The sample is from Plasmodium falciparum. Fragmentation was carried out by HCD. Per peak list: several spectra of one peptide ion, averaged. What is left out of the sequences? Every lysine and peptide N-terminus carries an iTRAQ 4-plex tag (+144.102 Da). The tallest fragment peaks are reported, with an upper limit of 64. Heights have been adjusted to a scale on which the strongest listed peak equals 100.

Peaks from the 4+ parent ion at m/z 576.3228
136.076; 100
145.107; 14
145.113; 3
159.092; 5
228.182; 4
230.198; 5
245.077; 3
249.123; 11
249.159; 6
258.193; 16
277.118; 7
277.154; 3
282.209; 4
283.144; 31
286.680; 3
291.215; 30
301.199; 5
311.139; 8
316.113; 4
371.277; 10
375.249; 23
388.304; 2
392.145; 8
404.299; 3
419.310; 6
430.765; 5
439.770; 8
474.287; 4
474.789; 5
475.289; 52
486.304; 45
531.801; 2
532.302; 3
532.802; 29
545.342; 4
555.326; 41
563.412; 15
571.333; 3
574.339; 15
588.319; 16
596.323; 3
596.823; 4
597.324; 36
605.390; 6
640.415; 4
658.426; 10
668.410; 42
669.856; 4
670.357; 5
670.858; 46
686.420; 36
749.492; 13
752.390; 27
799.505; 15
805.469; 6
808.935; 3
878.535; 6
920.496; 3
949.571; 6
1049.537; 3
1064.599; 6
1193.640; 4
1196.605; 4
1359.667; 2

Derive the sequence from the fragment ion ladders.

With a charge of 4+, the precursor at m/z 576.3228 amounts to 2301.262 Da as a neutral molecule.

Series: y; read from: C-terminus; start: water plus a proton (19.018):
y1 291.215: +272.197 = K(+144.10)
y2 563.412: +272.197 = K(+144.10)
y3 749.492: +186.080 = W
y4 878.535: +129.043 = E
y5 949.571: +71.036 = A
y6 1064.599: +115.028 = D
y7 1193.640: +129.041 = E
Difference between MH+ and the last y ion: 1108.63 = an unassigned stretch

Start at 1.007 (a proton) and follow the b series from the N-terminus:
b1 258.193: +257.186 = L/I with the terminal +144.10
b2 371.277: +113.084 = L/I
b3 486.304: +115.027 = D
b5 686.420: +200.116 = a gap that could be L/I + S, or T + V
b6 799.505: +113.085 = L/I

From b 799.505, y 1193.640 and the neutral mass: 310.13 = a gap that could be F + Y

From these steps alone: LLD[200.116]L[310.13]EDAEWKK. L is written for L/I.

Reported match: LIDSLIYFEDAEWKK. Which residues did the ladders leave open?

SL weighs 200.116, for the gap of 200.116.
YF weighs 310.132, for the gap of 310.13.
The peptide's calculated mass is 2301.262 Da.

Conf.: confident, 99%
Fragment assignments:
imm Y	136.076
whole tag	145.107
imm W	159.092
a(1)	230.198
int(ED)	245.077
int(FE-28)	249.123
int(IY-28)	249.159
b(1)	258.193
int(FE)	277.118
int(IY)	277.154
y(2)(2+)	282.209
int(YF-28)	283.144
y(1)	291.215
int(YF)	311.139
int(EDA)	316.113
b(2)	371.277
y(3)(2+)	375.249
int(FED)	392.145
y(4)-18(2+)	430.765
y(4)(2+)	439.770
y(5)(2+)	475.289
b(3)	486.304
y(6)(2+)	532.802
b(4)-18	555.326
y(2)	563.412
y(7)-18(2+)	588.319
y(7)(2+)	597.324
a(5)	658.426
b(5)-18	668.410
y(8)(2+)	670.858
b(5)	686.420
y(3)	749.492
y(9)(2+)	752.390
b(6)	799.505
y(10)(2+)	808.935
y(4)	878.535
y(5)	949.571
y(6)	1064.599
y(7)	1193.640